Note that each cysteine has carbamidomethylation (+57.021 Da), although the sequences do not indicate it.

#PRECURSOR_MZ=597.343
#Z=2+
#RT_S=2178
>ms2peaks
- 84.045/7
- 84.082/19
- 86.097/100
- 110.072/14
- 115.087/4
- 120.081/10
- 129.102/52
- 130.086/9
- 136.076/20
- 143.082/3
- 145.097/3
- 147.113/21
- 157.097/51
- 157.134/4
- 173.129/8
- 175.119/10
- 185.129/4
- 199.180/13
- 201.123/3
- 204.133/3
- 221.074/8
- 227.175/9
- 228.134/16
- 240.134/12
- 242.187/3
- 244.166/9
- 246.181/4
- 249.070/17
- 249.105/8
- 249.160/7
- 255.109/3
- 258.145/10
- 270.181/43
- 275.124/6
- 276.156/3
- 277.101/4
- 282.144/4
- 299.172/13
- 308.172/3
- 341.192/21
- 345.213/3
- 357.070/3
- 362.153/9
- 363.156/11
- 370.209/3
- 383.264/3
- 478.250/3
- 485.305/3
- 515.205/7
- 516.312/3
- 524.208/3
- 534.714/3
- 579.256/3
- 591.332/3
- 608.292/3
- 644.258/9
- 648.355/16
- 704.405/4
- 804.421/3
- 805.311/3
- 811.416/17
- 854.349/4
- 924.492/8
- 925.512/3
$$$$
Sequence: (+43.01)-LLLYGLHHGK
Certainty: almost certain
Could also be: nothing close
Chemical formula: C56H88N16O13
Calculated monoisotopic mass: 1192.6717 Da
Matched intensity: 64%
Backbone bonds with an ion: 9 of 9
Protein: Tenascin-X (TNXB, P22105)
Precursor neutral mass: 1192.671 Da
Residues the ladder does not order: none
Explained peaks:
84.082  imm K-NH3
86.097  imm L/I
110.072  imm H
129.102  a1
130.086  y1-NH3
136.076  imm Y
147.113  y1
157.097  b1
199.180  internal LL-CO
204.133  y2
227.175  internal LL
242.187  a2
270.181  b2
275.124  internal HH
308.172  internal GLH
341.192  y3
383.264  b3
478.250  y4
591.332  y5
648.355  y6
811.416  y7
924.492  y8

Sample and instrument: The sample under study is from Homo sapiens. Recorded for this sample: material: lung tissue; clinical group: adjacent non-tumor lung; method: label-free LC-MS/MS, Q Exactive, basic reversed-phase fractionation; fraction: bRPLC fraction 04. Peptides were produced with trypsin as the protease. The data were collected using HCD fragmentation.